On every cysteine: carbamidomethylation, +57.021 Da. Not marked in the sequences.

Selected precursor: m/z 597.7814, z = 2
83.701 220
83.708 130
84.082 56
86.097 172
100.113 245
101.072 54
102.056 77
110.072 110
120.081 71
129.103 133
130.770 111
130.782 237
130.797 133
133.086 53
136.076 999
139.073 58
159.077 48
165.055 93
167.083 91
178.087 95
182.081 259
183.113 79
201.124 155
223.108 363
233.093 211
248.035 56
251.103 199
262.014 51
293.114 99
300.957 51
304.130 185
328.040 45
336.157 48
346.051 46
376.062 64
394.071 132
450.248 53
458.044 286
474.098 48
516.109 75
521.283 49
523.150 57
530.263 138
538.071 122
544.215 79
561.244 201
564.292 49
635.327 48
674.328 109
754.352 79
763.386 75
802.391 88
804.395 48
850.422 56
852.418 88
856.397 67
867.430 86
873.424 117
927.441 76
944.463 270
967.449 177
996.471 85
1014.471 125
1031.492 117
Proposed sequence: YSAAQLHNQY (confidence 0.99)
Chemical formula: C53H75N15O17; From protein: Zinc finger protein ZIC 2 (ZIC2, O95409); Residues the ladder does not order: H7-Q9
Fragment annotation:
83.701 220 n/a
83.708 130 n/a
84.082 56 n/a
86.097 172 imm(L/I)
100.113 245 n/a
101.072 54 imm(Q)
102.056 77 n/a
110.072 110 imm(H)
120.081 71 n/a
129.103 133 n/a
130.770 111 n/a
130.782 237 n/a
130.797 133 n/a
133.086 53 n/a
136.076 999 imm(Y)
139.073 58 n/a
159.077 48 internal-SA
165.055 93 n/a
167.083 91 n/a
178.087 95 n/a
182.081 259 y_1
183.113 79 n/a
201.124 155 n/a
223.108 363 a_2
233.093 211 b_2-H2O
248.035 56 n/a
251.103 199 b_2
262.014 51 n/a
293.114 99 y_2-NH3
300.957 51 n/a
304.130 185 b_3-H2O
328.040 45 n/a
336.157 48 n/a
346.051 46 n/a
376.062 64 n/a
394.071 132 n/a
450.248 53 internal-AQLH
458.044 286 n/a
474.098 48 n/a
516.109 75 n/a
521.283 49 n/a
523.150 57 n/a
530.263 138 n/a
538.071 122 n/a
544.215 79 y_4-NH3
561.244 201 y_4
564.292 49 n/a
635.327 48 n/a
674.328 109 y_5
754.352 79 b_7-NH3
763.386 75 n/a
802.391 88 y_6
804.395 48 n/a
850.422 56 n/a
852.418 88 n/a
856.397 67 y_7-NH3
867.430 86 n/a
873.424 117 y_7
927.441 76 y_8-NH3
944.463 270 y_8
967.449 177 n/a
996.471 85 n/a
1014.471 125 y_9-NH3
1031.492 117 y_9

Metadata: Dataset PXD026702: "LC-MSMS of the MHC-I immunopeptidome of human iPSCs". The sample originates from Homo sapiens. Sample details: strain: Fibro-iPSC; material: cells; treatment: interferon gamma; dose: 40 ng/mL; time: 72 hours; extract: MHC class I immunoprecipitation (W6/32). Prep note: protease digestion skipped. Instrument of acquisition: Q Exactive HF.